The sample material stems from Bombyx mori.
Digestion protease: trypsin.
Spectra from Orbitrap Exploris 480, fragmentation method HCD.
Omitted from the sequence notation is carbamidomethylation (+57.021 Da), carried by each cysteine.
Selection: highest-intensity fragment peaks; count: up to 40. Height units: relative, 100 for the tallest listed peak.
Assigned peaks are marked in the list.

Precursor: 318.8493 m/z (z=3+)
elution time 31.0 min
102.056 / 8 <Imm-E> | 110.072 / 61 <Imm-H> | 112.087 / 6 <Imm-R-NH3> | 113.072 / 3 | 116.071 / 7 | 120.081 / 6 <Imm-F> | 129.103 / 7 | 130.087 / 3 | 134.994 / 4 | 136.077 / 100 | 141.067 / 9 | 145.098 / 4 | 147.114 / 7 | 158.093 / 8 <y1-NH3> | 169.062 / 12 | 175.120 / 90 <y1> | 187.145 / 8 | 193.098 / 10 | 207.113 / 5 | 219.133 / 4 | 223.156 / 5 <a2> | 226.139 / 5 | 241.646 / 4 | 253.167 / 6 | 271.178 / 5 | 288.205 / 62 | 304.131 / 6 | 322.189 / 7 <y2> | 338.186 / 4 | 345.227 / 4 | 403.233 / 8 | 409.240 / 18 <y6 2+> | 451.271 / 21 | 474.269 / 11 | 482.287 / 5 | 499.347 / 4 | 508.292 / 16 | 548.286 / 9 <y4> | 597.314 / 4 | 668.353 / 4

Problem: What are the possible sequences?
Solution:
1. HLRPEFR (fairly high, 85%)

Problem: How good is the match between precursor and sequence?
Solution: Error in ppm: +6.8 (calculated m/z 318.8471).

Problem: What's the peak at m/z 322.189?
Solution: The ion observed at m/z 322.189 is y2. It represents the last 2 residues (FR), charge 1+.

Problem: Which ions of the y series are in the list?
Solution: y1, y2, y4 and y6.